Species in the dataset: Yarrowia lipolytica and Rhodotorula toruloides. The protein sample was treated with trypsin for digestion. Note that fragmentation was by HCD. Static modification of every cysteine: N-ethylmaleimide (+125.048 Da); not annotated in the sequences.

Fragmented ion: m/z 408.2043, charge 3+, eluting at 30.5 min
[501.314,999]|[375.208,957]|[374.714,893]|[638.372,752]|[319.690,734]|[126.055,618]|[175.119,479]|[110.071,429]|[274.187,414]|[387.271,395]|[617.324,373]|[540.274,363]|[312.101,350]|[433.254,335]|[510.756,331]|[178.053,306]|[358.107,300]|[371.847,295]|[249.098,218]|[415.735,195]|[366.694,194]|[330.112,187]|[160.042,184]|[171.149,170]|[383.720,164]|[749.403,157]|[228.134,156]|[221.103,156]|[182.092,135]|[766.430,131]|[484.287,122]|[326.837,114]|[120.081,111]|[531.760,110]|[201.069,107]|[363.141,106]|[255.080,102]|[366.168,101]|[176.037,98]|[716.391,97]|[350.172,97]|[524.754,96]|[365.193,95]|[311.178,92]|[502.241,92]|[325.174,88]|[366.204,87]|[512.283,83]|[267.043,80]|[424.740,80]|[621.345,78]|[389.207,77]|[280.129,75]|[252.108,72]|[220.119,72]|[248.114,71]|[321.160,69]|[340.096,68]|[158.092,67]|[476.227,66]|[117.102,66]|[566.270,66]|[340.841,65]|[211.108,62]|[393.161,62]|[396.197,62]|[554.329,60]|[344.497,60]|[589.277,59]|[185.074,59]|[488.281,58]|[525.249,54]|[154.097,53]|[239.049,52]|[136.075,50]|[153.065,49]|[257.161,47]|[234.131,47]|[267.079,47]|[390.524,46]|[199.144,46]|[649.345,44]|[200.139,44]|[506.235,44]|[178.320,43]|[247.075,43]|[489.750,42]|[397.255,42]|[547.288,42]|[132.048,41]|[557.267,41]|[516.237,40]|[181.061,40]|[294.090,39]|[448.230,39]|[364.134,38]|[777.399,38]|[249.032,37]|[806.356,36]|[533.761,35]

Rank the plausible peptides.
ECVQHNLVR - 99%

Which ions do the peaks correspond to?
{"imm. H": 110.071, "y1-NH3": 158.092, "y1": 175.119, "VQ-CO internal": 200.139, "VQ internal": 228.134, "HN internal": 252.108, "y2-NH3": 257.161, "y2": 274.187, "y5-NH3(2+)": 311.178, "y5(2+)": 319.690, "a2": 330.112, "b2-H2O": 340.096, "b2": 358.107, "y8(3+)": 365.193, "y6-NH3(2+)": 375.208, "y6(2+)": 383.720, "y3": 387.271, "y7-NH3(2+)": 424.740, "y7(2+)": 433.254, "y4-NH3": 484.287, "y4": 501.314, "b8-NH3(2+)": 516.237, "y5-NH3": 621.345, "y5": 638.372, "y6-NH3": 749.403, "y6": 766.430}